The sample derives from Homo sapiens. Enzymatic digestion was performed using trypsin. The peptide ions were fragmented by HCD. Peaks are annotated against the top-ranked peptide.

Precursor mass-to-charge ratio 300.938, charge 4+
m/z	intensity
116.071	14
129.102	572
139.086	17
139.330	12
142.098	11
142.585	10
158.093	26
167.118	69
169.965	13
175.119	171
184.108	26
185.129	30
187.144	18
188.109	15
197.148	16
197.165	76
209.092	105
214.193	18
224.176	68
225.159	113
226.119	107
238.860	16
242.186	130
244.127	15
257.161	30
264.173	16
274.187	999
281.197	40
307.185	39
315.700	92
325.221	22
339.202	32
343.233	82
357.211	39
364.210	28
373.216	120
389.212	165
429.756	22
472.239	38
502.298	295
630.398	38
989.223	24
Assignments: y1 175.119 | y2 274.187 | y3 389.212 | y4 502.298 | y5 630.398 | y5 2+ 315.700 | y6 2+ 373.216 | y7 2+ 429.756 | b2 242.186 | b3 343.233 | y1-NH3 158.093 | y2-NH3 257.161 | y5-NH3 2+ 307.185 | y6-H2O 2+ 364.210 | b2-H2O 224.176 | b2-NH3 225.159 | b3-H2O 325.221 | a2 214.193 | internal-DK 244.127 | internal-LDK 357.211 | internal-DKLD 472.239
First choice: KLTLDKLDVR [99%]
Elemental formula: C53H97N15O16 | Calculated monoisotopic mass: 1199.7238 Da | Intensity explained: 67% | Backbone bonds with an ion: 8 of 9 | Protein: Phosphoglycerate kinase 2 (PGK2, P07205) | Location: 6-15 | Organism: Homo sapiens | Precursor neutral mass: 1199.723 Da | Stretches of unproven order: K1-L2